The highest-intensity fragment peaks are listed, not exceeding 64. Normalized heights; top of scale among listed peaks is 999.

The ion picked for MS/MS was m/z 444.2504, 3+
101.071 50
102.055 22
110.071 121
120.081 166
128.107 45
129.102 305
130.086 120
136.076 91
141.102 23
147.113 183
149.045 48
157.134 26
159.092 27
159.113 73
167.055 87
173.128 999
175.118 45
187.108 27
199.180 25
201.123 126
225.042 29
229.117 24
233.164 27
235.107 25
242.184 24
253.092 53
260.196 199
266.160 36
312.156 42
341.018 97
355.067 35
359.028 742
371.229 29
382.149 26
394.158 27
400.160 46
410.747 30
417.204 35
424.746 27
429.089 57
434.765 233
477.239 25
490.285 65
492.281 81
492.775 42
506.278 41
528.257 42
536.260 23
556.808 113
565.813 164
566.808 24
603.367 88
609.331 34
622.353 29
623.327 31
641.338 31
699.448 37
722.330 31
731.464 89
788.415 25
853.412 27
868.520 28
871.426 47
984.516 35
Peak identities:
147.113	y1 +K
260.196	y2 +L
490.285	y4 +TE
603.367	y5 +I
731.464	y6 +K
868.520	y7 +H
434.765	y7++
492.281	y8++ +D
565.813	y9++ +F
622.353	y10++ +L
201.123	b2 +SL
129.102	y1-H2O
130.086	y1-NH3
242.184	y2-H2O
371.229	y3-H2O
556.808	y9-H2O++
173.128	a2
253.092	internal-DH
266.160	internal-HK
400.160	internal-FDH
528.257	internal-FDHK
102.055	E immonium
110.071	H immonium
120.081	F immonium
Interpretation: SLFDHKITELK
ID confidence: 99%
Mods: none
Matched intensity: 60%
Cleavages seen: 9 of 10
Source protein: Glutamyl-tRNA(Gln) amidotransferase subunit A (gatA, A0ABM5LTF3)
Location: 2-12
Species: Bacillus atrophaeus
Neutral mass: 1329.729 Da
Order not shown by the fragments: T8-E9

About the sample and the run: organism=Bacillus atrophaeus ATCC 9372. Sample conditions: strain: ATCC 9372; material: spores; extract: SDS-PAGE single band, trypsin digest. Digest: trypsin. Data acquired on Q Exactive HF.